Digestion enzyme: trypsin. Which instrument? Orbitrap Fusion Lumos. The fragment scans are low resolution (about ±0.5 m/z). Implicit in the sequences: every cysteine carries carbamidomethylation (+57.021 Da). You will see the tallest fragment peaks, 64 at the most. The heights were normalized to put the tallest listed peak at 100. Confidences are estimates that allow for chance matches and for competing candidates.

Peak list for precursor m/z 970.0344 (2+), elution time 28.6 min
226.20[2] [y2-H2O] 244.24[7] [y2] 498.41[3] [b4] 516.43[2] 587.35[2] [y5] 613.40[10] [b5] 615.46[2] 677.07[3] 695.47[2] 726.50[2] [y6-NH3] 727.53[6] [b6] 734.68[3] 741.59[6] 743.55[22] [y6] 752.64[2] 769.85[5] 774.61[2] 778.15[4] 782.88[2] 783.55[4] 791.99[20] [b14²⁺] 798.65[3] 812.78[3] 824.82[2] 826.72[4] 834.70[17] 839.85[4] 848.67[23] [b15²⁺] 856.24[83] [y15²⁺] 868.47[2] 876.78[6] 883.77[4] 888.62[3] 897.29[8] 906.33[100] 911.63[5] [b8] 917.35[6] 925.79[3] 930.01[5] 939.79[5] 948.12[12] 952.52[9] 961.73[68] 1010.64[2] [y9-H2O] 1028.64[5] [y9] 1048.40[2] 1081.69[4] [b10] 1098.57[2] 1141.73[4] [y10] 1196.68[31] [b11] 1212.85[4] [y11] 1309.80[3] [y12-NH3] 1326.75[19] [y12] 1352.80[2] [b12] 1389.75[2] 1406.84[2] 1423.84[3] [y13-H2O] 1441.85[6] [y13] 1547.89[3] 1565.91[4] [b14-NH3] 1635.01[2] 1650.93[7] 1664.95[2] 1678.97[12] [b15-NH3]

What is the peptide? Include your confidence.
VEIRDNAIGLDRETIPK (confidence 0.99)